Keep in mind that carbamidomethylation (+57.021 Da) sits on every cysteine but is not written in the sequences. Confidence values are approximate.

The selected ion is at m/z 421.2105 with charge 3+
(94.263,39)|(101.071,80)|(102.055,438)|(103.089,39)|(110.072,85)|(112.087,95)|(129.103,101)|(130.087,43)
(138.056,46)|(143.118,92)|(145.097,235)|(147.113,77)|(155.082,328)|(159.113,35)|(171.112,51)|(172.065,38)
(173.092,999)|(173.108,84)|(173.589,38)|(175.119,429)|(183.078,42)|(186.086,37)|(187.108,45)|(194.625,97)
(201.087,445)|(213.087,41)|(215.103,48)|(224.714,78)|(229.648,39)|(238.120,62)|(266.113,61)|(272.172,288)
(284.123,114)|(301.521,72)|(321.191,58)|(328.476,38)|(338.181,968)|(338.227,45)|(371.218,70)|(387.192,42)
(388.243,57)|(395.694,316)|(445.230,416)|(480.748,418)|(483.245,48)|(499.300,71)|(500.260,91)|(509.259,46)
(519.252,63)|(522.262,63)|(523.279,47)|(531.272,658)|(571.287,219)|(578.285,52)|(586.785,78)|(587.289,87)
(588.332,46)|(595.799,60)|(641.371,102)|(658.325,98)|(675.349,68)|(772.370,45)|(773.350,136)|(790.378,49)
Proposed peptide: AETAVDSAEGRR
How sure: high, 99%
Error: +3.0 ppm
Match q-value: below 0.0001
Precursor neutral mass: 1260.610 Da
Residues whose order the peaks leave open: S7-E9, G10-R11
Fragment annotation: immonium E at 102.06, immonium R-NH3 at 112.09, int. AV-CO at 143.12, int. AV at 171.11, a2 at 173.09, y1 at 175.12, b2-H2O at 183.08, int. VD-CO at 187.11, y3^2 at 194.63, b2 at 201.09, int. VD at 215.10, b3-H2O at 284.12, y6^2 at 338.18, y3-NH3 at 371.22, y3 at 388.24, y7^2 at 395.69, y8^2 at 445.23, y9^2 at 480.75, y4-NH3 at 500.26, y10-H2O^2 at 522.26, y10^2 at 531.27, y11-H2O^2 at 586.79, y11-H2O^2 iso1 at 587.29, y11^2 at 595.80, y6-NH3 at 658.33, y6 at 675.35, y7-H2O at 772.37, y7-NH3 at 773.35, y7 at 790.38

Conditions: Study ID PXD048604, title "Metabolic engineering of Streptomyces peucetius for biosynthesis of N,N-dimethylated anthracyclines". Material from Streptomyces peucetius subsp. caesius was analysed. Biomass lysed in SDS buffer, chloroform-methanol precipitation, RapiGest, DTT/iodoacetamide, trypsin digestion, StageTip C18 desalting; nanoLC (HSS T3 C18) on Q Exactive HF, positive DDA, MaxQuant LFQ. Digest: trypsin. Instrument = Q Exactive HF; fragmentation = HCD.